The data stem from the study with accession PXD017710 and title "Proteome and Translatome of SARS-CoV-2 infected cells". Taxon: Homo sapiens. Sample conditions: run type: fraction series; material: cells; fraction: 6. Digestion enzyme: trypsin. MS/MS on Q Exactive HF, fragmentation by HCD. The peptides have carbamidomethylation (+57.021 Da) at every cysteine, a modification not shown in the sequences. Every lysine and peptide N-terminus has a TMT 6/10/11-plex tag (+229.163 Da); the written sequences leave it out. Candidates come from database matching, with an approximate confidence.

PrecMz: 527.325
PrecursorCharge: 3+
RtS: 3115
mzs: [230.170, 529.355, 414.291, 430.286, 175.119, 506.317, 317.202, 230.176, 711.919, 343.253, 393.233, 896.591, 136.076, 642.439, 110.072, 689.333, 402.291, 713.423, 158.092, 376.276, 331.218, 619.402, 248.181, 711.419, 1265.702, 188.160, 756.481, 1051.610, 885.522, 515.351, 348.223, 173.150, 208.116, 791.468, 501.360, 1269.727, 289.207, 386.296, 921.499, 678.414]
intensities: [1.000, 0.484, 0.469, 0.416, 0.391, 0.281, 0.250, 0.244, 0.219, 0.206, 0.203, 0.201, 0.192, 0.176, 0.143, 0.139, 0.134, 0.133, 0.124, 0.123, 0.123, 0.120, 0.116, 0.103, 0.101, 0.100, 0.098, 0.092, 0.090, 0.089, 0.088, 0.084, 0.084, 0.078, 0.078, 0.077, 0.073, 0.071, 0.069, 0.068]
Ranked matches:
1) SIVLNEYKR - almost certain
Mods: only the fixed ones
Bonds covered: 7 of 8
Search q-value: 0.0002
Peak identities: 175.12 y1 | 348.22 y3 2+ | 1051.61 y6 | 317.20 b1 | 430.29 b2 | 529.36 b3 | 642.44 b4 | 756.48 b5 | 885.52 b6 | 158.09 y1-NH3 | 515.35 y2-NH3 | 678.41 y3-NH3 | 921.50 y5-NH3 | 289.21 a1 | 402.29 a2 | 501.36 a3 | 136.08 immonium Y | 230.17 whole tag